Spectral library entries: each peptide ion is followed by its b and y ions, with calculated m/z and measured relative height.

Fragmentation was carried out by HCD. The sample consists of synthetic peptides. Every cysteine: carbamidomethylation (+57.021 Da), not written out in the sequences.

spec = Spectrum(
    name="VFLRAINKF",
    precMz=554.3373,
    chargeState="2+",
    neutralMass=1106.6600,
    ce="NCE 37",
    mass_to_charge=[166.086,247.144,261.158,294.181,360.228,408.224,431.269,471.798,504.803,516.329,587.366,592.345,700.450,748.446,814.493,861.531,942.588,1008.599],
    i=[22,30,9,26,2,5,5,1,7,31,33,1,44,11,100,39,23,30],
    label=["y1","b2","y4^2","y2","b3","y3","y7^2","b8^2","y8^2","b4","b5","y5","b6","y6","b7","y7","b8","y8"]
)

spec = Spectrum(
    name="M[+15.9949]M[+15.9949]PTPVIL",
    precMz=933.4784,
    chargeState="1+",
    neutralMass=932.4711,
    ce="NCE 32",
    mass_to_charge=[245.186,295.078,392.131,441.307,493.179,542.355,590.231,639.408,689.300,802.384],
    i=[16,100,6,55,59,3,3,35,21,9],
    label=["y2","b2","b3","y4","b4","y5","b5","y6","b6","b7"]
)

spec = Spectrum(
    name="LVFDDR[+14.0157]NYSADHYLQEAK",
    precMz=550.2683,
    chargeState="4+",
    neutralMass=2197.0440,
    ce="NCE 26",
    mass_to_charge=[147.113,213.160,218.150,444.732,575.273,588.335,613.615,662.638,695.661,751.398],
    i=[2,8,5,3,9,2,4,100,19,2],
    label=["y1","b2","y2","y7^2","y14^3","y5","y15^3","y16^3","y17^3","y6"]
)

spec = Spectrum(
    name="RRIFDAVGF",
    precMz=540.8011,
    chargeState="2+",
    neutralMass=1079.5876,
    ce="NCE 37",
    mass_to_charge=[166.086,223.108,287.185,344.698,380.217,429.751,458.262,573.362,688.389,759.426,915.516],
    i=[30,18,2,100,23,9,7,2,3,5,1],
    label=["y1","y2","b4^2","b5^2","b6^2","b7^2","b8^2","b4","b5","b6","b8"]
)

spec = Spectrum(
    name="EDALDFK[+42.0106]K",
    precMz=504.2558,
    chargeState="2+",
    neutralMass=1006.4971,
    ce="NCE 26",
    mass_to_charge=[147.113,245.077,316.114,317.218,346.703,382.221,429.198,464.287,579.314,692.398,763.435,878.462],
    i=[10,12,10,11,7,3,1,29,100,28,21,5],
    label=["y1","b2","b3","y2","y5^2","y6^2","b4","y3","y4","y5","y6","y7"]
)

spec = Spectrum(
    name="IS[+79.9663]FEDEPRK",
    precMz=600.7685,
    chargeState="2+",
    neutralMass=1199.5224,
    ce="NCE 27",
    mass_to_charge=[147.113,281.090,387.193,400.267,460.727,529.309,544.226,644.336,773.379,920.447,1087.446],
    i=[7,17,10,100,39,87,18,78,63,36,8],
    label=["y1","b2","y6^2","y3","y7^2","y4","y8^2","y5","y6","y7","y8"]
)

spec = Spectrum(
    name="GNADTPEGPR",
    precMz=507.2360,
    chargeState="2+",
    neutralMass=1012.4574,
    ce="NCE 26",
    mass_to_charge=[172.072,175.119,243.109,328.672,329.193,358.136,458.236,459.183,555.289,656.336,771.363,842.400],
    i=[47,3,16,6,13,12,5,9,100,42,58,38],
    label=["b2","y1","b3","y6^2","y3","b4","y4","b5","y5","y6","y7","y8"]
)

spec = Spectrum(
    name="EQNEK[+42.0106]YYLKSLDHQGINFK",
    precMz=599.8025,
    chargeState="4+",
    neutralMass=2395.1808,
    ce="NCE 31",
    mass_to_charge=[147.113,258.108,294.181,408.224,422.227,521.616,575.970,578.330,579.799,632.672,643.846,675.686,700.388,706.388,713.701,781.920,843.447,863.452,948.504,958.474,1071.558,1158.590],
    i=[49,12,41,17,17,27,77,71,61,100,72,33,54,44,53,70,41,97,41,14,11,27],
    label=["y1","b2","y2","y3","y7^2","y13^3","y14^3","y5","y10^2","y15^3","y11^2","y16^3","y12^2","y6","y17^3","y13^2","y7","y14^2","y15^2","y8","y9","y10"]
)

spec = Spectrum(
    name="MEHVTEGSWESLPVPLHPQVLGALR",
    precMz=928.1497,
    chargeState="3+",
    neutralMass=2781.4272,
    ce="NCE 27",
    mass_to_charge=[175.119,398.149,495.796,497.218,598.265,600.864,698.925,727.308,755.467,784.329,798.983,853.525,863.504,871.361,956.544,965.462,990.584,1000.060,1028.571,1093.092,1143.616,1186.483,1193.150,1200.721,1273.515,1386.599,1396.842,1582.721],
    i=[8,77,15,54,15,100,69,31,15,8,23,92,15,15,23,23,15,15,62,31,100,8,38,62,8,23,46,15],
    label=["y1","b3","y9^2","b4","b5","y11^2","y13^2","b6","y14^2","b7","y15^2","y8","y16^2","b8","y17^2","b17^2","y9","y18^2","y19^2","y20^2","y21^2","b10","y22^2","y11","b11","b12","y13","b14"]
)

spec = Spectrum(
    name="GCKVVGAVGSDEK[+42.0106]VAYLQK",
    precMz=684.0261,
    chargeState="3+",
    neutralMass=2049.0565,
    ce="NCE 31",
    mass_to_charge=[147.113,218.059,275.171,336.679,346.154,388.255,445.223,446.269,544.291,551.319,601.313,622.356,672.350,689.864,721.424,771.418,828.440,891.530,915.472,1020.572,1030.499,1135.599,1159.541,1222.631,1279.653,1329.647],
    i=[29,5,26,3,9,41,28,6,25,60,13,100,61,5,88,29,13,38,5,18,6,14,6,5,21,5],
    label=["y1","b2","y2","b7^2","b3","y3","b4","y7^2","b5","y4","b6","y5","b7","y12^2","y6","b8","b9","y7","b10","y8","b11","y9","b12","y10","y11","b13"]
)

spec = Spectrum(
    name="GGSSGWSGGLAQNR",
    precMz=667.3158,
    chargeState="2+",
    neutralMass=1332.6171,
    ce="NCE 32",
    mass_to_charge=[115.050,175.119,202.082,289.114,289.162,346.136,417.220,488.258,494.752,532.215,601.342,619.247,658.363,715.385,802.417,988.496,1045.517,1132.549],
    i=[1,5,5,2,8,4,10,20,2,6,6,3,15,53,100,20,20,3],
    label=["b2","y1","b3","b4","y2","b5","y3","y4","y9^2","b6","y5","b7","y6","y7","y8","y9","y10","y11"]
)

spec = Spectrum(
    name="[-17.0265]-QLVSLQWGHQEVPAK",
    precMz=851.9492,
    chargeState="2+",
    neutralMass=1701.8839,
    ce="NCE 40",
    mass_to_charge=[147.113,218.150,225.123,315.203,324.192,411.224,414.271,433.230,524.308,526.270,543.314,652.366,671.372,808.431,838.446,865.453,895.467,1032.526,1051.532,1160.585,1289.627,1388.696],
    i=[40,40,8,100,36,43,12,1,5,2,3,3,6,5,5,10,3,7,7,9,10,2],
    label=["y1","y2","b2","y3","b3","b4","y4","y8^2","b5","y9^2","y5","b6","y6","y7","b7","y8","b8","b9","y9","b10","b11","b12"]
)